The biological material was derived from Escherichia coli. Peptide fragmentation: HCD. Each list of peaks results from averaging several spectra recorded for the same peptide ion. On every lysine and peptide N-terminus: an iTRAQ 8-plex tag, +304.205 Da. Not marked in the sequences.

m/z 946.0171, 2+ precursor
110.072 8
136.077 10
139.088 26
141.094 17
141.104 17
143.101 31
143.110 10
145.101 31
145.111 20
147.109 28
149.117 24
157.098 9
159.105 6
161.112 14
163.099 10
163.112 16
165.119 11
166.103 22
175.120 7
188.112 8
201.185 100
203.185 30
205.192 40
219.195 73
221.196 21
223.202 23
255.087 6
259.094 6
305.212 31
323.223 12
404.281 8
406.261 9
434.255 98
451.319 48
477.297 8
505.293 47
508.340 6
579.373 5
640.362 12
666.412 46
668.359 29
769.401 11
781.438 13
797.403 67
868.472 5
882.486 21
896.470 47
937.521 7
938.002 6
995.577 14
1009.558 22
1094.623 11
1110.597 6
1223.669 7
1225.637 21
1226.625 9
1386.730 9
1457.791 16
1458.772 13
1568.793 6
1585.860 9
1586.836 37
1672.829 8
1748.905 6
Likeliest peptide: EAYEVLTDSQK
Est. probability: 99%
Other candidates: none in contention
PTMs: only the fixed ones; Chemical formula: C69[13C]14H135N19[15N]2O28; Theoretical neutral mass: 1890.0196 Da; Protein match: Chaperone protein DnaJ (dnaJ, P08622); Protein positions: 52-62
Peak identities:
ion	m/z
immonium Y	136.077
cleaved tag	305.212
a1	406.261
b1	434.255
y1	451.319
a2	477.297
b2	505.293
y2	579.373
a3	640.362
y3	666.412
b3	668.359
a4	769.401
y4	781.438
b4	797.403
a5	868.472
y5	882.486
b5	896.470
precursor-NH3(2+)	937.521
y6	995.577
b6	1009.558
y7	1094.623
b7	1110.597
y8	1223.669
b8	1225.637
b8 M+1	1226.625
y9	1386.730
y10	1457.791
y10 M+1	1458.772